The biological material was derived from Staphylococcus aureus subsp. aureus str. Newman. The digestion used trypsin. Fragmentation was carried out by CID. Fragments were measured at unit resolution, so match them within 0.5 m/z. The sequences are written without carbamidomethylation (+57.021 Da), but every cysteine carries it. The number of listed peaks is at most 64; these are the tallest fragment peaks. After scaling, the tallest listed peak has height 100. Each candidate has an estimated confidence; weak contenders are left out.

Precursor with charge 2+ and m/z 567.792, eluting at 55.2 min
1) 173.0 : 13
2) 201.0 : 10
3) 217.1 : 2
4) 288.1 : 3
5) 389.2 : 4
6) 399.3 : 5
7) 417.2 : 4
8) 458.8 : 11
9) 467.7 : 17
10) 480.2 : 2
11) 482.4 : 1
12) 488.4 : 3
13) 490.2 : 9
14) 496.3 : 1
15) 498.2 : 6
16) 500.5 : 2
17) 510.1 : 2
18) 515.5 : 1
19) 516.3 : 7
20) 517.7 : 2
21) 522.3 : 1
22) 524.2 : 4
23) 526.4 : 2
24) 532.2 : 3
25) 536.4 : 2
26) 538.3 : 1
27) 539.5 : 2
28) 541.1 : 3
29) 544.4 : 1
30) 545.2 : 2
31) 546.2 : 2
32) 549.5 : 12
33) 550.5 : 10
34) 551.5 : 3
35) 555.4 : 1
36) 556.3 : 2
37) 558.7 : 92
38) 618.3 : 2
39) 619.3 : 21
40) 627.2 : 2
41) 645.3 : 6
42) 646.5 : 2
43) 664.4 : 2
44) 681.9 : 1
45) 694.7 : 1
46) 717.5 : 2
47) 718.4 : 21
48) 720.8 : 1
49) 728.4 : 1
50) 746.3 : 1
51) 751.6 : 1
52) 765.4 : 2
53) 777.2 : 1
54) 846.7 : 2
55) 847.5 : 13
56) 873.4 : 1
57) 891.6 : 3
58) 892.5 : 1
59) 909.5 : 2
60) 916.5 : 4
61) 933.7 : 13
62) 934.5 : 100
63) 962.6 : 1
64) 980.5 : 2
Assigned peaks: 490.2 y_4, 619.3 y_5, 718.4 y_6, 847.5 y_7, 934.5 y_8, 467.7 y_8^2, 201.0 b_2, 288.1 b_3, 417.2 b_4, 516.3 b_5, 645.3 b_6, 980.5 b_9, 916.5 y_8-18, 458.8 y_8-18^2, 399.3 b_4-18, 498.2 b_5-18, 627.2 b_6-18, 173.0 a_2, 558.7 precursor-18^2, 646.5 b_6 M+1
Top candidate: SLSEVETYAK[Label:13C(6)15N(2)] (firm)
Mods: a heavy SILAC label on K10; Formula: C43[13C]6H79N9[15N]2O19; Calculated monoisotopic mass: 1133.5696 Da; Share of listed intensity explained: 75%; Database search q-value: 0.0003; Protein match: Succinate--CoA ligase [ADP-forming] subunit beta (sucC, A6QGE5); Species: Staphylococcus aureus; Precursor neutral mass: 1133.569 Da